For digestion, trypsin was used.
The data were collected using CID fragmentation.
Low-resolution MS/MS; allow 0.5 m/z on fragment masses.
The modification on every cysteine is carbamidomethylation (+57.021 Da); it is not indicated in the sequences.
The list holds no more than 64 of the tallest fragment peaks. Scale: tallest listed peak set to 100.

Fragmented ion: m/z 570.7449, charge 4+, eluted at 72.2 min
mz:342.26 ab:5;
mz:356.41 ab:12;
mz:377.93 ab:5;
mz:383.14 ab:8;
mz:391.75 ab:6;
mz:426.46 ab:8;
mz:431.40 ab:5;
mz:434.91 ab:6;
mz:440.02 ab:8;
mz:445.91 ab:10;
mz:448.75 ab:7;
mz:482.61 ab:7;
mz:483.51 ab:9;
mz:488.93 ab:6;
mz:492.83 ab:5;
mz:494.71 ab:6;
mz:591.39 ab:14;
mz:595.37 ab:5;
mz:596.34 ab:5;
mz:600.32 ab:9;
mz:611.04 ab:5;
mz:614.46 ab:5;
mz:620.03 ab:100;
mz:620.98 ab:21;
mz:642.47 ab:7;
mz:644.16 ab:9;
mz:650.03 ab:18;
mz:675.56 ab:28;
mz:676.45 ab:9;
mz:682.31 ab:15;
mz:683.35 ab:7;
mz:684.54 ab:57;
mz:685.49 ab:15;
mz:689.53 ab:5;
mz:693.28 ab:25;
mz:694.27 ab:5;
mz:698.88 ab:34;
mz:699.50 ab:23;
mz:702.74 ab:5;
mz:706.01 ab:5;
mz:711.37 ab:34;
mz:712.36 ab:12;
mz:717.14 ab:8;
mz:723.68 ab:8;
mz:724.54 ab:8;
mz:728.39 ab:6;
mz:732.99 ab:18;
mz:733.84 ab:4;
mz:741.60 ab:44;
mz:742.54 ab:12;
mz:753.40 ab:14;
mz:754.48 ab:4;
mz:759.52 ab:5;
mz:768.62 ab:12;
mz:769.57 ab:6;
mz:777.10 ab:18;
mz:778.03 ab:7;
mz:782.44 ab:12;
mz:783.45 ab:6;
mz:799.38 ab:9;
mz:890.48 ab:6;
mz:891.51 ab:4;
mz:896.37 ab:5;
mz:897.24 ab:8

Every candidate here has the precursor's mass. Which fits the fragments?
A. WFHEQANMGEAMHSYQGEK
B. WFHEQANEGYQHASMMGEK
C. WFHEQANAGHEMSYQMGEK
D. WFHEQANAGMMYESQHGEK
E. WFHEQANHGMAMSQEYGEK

Option B. How many b and y ions does each candidate match? 13 for A, 17 for B, 13 for C, 15 for D and 13 for E.

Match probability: 99%
Identified fragments: 445.91 = y(8)(2+); 591.39 = y(10)(2+); 595.37 = y(5); 600.32 = b(4); 620.03 = y(11)(2+); 650.03 = y(17)(3+) or b(16)(3+); 682.31 = y(6); 683.35 = y(6) M+1; 684.54 = y(12)(2+); 698.88 = y(18)(3+); 711.37 = b(5)-NH3; 712.36 = b(5)-NH3 M+1; 728.39 = b(5); 741.60 = y(13)(2+); 753.40 = y(7); 754.48 = y(7) M+1; 777.10 = y(14)(2+); 782.44 = b(6)-NH3; 783.45 = b(6)-NH3 M+1; 799.38 = b(6); 890.48 = y(8); 891.51 = y(8) M+1